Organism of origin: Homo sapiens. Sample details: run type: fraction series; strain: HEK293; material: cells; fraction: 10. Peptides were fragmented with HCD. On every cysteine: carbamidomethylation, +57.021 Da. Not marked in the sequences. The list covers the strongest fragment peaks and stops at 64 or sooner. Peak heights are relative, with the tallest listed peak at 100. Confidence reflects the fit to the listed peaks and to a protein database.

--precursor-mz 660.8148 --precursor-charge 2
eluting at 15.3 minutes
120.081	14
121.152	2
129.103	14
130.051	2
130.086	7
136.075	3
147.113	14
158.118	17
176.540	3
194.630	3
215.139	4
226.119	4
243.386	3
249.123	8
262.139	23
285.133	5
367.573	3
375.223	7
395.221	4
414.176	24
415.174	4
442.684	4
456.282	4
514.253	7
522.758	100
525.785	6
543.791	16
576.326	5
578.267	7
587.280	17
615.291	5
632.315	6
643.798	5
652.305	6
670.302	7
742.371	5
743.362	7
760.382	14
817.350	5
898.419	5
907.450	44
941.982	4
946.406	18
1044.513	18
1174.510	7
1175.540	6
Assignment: FEHFQQELDK (confidence 99%)
Modified residues: none; Chemical formula: C60H85N15O19; Mass error: +0.3 ppm; Share of listed intensity explained: 72%; Bond coverage: 7 of 9
Peak identities:
mz,ion
147.113,y1 +K
262.139,y2 +D
375.223,y3 +L
760.382,y6 +QQE
907.450,y7 +F
1044.513,y8 +H
522.758,y8++
587.280,y9++ +E
414.176,b3 +FEH
946.406,b7
1174.510,b9 +LD
129.103,y1-H2O
130.086,y1-NH3
615.291,y5-NH3
742.371,y6-H2O
743.362,y6-NH3
249.123,a2
652.305,precursor-NH3++
285.133,int(HF)
120.081,immonium F